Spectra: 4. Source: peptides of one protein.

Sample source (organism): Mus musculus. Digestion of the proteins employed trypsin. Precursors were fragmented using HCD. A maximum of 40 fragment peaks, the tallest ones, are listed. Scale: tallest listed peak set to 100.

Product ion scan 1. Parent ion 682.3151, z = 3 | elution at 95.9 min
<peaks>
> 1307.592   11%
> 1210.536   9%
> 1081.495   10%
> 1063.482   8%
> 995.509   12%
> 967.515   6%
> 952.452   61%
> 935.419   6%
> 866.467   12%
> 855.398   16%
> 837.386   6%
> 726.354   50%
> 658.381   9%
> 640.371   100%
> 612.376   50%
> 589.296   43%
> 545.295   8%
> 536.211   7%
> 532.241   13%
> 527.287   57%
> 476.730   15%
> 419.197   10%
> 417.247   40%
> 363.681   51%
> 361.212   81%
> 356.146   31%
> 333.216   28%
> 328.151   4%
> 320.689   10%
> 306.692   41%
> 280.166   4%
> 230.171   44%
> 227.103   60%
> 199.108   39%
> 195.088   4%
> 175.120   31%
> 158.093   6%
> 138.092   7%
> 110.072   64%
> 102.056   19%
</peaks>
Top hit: [TMT6plex]-MPS[Phospho]IPEEPEHGDLER
Conf.: 99%
Ions assigned: y_1+ = 175.120, y_3+ = 417.247, y_5+ = 589.296, y_6+ = 726.354, y_6++ = 363.681, y_7+ = 855.398, y_8+ = 952.452, y_8++ = 476.730, y_9+ = 1081.495, y_10+ = 1210.536, y_11+ = 1307.592, b_1+ = 361.212, y_1-NH3+ = 158.093, y_7-H2O+ = 837.386, y_7-H2O++ = 419.197, y_8-NH3+ = 935.419, y_9-H2O+ = 1063.482, y_9-H2O++ = 532.241, b_3-H3PO4+ = 527.287, b_4-H3PO4+ = 640.371, b_6-H3PO4+ = 866.467, b_7-H3PO4+ = 995.509, a_1+ = 333.216, internal HG = 195.088, internal PE-CO = 199.108, internal PE = 227.103, internal PEE = 356.146, internal PEHGD = 536.211, Imm-E = 102.056, Imm-H = 110.072, cleaved tag = 230.171

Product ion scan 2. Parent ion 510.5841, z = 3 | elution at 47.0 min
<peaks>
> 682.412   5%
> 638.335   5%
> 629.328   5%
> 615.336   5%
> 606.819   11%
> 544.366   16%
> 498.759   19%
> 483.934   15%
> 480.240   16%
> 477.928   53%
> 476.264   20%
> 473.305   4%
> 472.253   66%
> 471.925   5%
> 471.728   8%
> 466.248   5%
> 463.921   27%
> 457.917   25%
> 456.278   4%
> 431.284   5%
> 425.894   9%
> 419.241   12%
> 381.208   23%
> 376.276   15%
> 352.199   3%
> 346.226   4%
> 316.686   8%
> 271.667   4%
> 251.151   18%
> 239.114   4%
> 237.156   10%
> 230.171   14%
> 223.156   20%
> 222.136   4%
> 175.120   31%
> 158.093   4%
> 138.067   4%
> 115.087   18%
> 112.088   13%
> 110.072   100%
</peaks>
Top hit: [TMT6plex]-SRS[Phospho]EERGPFR
Conf.: 90%
Ions assigned: y_1+ = 175.120, y_3+ = 419.241, y_4+ = 476.264, y_5++ = 316.686, y_6++ = 381.208, b_2+ = 473.305, b_2++ = 237.156, y_1-NH3+ = 158.093, y_5-NH3+ = 615.336, y_8-H3PO4++ = 480.240, b_2-NH3+ = 456.278, b_3-H3PO4++ = 271.667, b_9-H3PO4++ = 629.328, parent-H3PO4+++ = 477.928, Imm-R-NH3 = 112.088, cleaved tag = 230.171

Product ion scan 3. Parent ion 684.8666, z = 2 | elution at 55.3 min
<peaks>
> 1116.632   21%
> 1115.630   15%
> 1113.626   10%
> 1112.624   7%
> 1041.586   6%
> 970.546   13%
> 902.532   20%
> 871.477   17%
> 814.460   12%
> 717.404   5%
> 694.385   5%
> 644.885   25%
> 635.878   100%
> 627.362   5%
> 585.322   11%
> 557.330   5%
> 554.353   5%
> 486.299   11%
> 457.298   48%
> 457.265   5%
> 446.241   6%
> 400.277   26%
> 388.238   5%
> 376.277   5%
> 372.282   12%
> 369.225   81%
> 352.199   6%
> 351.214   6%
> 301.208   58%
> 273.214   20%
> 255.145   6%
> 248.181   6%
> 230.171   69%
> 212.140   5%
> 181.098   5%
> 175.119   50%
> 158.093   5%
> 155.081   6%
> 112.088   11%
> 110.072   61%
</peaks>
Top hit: [TMT6plex]-AVGPPPAT[Phospho]PPR
Conf.: 99%
Ions assigned: y_1+ = 175.119, y_3+ = 369.225, b_1+ = 301.208, b_2+ = 400.277, b_3+ = 457.298, b_4+ = 554.353, y_1-NH3+ = 158.093, y_2-NH3+ = 255.145, y_3-H2O+ = 351.214, y_3-NH3+ = 352.199, y_7-H3PO4+ = 717.404, y_8-H3PO4+ = 814.460, y_9-H3PO4+ = 871.477, y_10-H3PO4+ = 970.546, b_8-H3PO4+ = 902.532, a_1+ = 273.214, a_2+ = 372.282, parent-H3PO4++ = 635.878, internal GP = 155.081, Imm-R-NH3 = 112.088, cleaved tag = 230.171

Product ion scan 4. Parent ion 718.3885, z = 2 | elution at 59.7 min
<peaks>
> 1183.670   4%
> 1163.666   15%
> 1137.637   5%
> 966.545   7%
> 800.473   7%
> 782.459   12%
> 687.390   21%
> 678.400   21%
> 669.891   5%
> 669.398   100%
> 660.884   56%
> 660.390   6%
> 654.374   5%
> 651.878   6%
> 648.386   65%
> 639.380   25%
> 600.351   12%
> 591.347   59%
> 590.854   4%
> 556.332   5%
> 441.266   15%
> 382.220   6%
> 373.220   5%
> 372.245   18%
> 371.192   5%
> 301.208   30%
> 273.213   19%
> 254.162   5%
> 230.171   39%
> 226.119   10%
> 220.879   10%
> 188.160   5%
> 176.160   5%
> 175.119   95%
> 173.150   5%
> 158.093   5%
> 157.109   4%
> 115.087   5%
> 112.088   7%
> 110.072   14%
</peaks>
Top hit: [TMT6plex]-AAS[Phospho]VELPQRR
Conf.: 99%
Ions assigned: y_1+ = 175.119, y_4+ = 556.332, b_1+ = 301.208, b_2+ = 372.245, y_1-H2O+ = 157.109, y_1-NH3+ = 158.093, y_8-H3PO4+ = 966.545, b_3-H3PO4+ = 441.266, b_6-H3PO4+ = 782.459, b_9-H3PO4+ = 1163.666, a_1+ = 273.213, parent-H3PO4++ = 669.398, internal PQ = 226.119, internal PQR = 382.220, Imm-R-NH3 = 112.088, cleaved tag = 230.171

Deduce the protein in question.
Striated muscle-specific serine/threonine-protein kinase (Speg, Q62407).